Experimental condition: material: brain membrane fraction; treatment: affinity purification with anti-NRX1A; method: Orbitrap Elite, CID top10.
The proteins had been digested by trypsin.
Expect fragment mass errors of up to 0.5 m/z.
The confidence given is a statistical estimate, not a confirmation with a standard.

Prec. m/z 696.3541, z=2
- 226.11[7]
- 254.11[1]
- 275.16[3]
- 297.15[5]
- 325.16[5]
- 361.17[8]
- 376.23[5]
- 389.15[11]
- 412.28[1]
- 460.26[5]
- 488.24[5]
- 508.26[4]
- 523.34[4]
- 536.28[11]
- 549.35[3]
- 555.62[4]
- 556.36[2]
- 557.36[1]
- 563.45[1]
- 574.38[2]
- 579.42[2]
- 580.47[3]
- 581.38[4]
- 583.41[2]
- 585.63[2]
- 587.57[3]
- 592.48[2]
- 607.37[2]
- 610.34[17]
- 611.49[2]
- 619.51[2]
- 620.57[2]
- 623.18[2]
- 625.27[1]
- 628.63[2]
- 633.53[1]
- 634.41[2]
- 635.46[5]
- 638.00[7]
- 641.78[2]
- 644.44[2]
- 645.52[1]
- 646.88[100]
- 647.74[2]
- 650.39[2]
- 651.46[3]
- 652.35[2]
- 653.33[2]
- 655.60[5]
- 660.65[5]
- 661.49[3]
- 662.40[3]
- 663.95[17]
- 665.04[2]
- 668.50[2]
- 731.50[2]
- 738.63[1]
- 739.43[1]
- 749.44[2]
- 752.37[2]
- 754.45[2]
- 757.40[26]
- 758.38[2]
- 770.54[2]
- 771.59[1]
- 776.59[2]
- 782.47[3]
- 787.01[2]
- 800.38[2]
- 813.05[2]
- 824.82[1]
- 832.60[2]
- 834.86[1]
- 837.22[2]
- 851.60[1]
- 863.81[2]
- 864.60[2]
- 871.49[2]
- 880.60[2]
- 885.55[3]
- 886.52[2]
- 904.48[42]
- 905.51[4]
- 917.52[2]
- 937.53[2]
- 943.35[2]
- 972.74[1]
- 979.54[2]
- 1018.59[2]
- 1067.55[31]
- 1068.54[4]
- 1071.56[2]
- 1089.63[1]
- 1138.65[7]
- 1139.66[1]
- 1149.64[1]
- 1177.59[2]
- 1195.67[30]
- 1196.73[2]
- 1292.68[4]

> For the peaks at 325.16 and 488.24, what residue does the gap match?
Gap 163.08: tyrosine (Y), residue mass 163.06.

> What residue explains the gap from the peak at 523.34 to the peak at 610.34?
Measured gap 87.00 versus residue mass 87.03: a match to serine (S).

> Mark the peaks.
226.11 a(3) | 275.16 y(3) | 325.16 b(4) | 376.23 y(4) | 460.26 a(5) | 488.24 b(5) | 523.34 y(5) | 607.37 a(6) | 610.34 y(6) | 611.49 y(6) 13C | 635.46 b(6) | 646.88 y(12)++ | 754.45 a(7) | 757.40 y(7) | 758.38 y(7) 13C | 782.47 b(7) | 904.48 y(8) | 905.51 y(8) 13C | 1067.55 y(9) | 1068.54 y(9) 13C | 1138.65 y(10) | 1139.66 y(10) 13C | 1195.67 y(11) | 1196.73 y(11) 13C | 1292.68 y(12)

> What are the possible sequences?
VPGAYFFSFTAGK
ID confidence: very strong, 99%

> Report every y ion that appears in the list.
y3, y4, y5, y6, y7, y8, y9, y10, y11 and y12.

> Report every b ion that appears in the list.
b4, b5, b6 and b7.